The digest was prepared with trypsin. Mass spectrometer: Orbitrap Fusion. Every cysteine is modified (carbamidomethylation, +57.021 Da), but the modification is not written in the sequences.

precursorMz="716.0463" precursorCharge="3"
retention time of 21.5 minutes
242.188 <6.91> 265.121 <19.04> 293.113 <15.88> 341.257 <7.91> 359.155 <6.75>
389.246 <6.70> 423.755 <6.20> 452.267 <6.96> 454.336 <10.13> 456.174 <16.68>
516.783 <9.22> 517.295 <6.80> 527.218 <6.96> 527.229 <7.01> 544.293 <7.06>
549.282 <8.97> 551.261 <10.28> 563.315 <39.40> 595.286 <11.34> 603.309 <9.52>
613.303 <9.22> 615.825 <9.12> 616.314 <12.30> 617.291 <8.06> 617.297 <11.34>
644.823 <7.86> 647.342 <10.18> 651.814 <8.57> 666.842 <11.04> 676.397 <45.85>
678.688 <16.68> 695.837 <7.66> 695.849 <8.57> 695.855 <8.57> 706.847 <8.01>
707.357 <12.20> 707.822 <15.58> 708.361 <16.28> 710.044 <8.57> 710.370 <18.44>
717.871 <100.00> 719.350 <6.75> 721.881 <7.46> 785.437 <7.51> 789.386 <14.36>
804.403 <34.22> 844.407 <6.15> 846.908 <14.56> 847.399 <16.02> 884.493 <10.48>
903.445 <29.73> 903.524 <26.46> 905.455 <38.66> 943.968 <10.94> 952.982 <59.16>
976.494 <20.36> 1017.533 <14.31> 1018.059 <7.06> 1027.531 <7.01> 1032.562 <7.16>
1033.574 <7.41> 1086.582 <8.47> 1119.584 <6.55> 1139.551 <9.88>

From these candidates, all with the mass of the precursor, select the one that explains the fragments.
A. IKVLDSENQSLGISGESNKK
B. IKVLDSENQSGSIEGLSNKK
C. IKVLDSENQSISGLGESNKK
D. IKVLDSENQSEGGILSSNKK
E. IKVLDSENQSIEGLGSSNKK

D; IKVLDSENQSEGGILSSNKK.

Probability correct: 99%
Fragment matches:
mz,ion
389.246,y3
563.315,y5
676.397,y6
423.755,y8++
903.524,y9
452.267,y9++
1032.562,y10
516.783,y10++
1119.584,y11
789.386,y15++
846.908,y16++
903.445,y17++
952.982,y18++
242.188,b2
341.257,b3
454.336,b4
785.437,b7
1027.531,b9
615.825,y12-NH3++
943.968,y18-H2O++
549.282,b10-NH3++
613.303,b11-H2O++
710.044,parent-H2O+++
710.370,parent-NH3+++
1033.574,y10 13C
Probably mixed in: YEYATSAEELQK (2+, m/z 716.33): b2 293.113, b3 456.174, y4 517.295, y7 804.403, y8 905.455, y9 976.494, y10 1139.551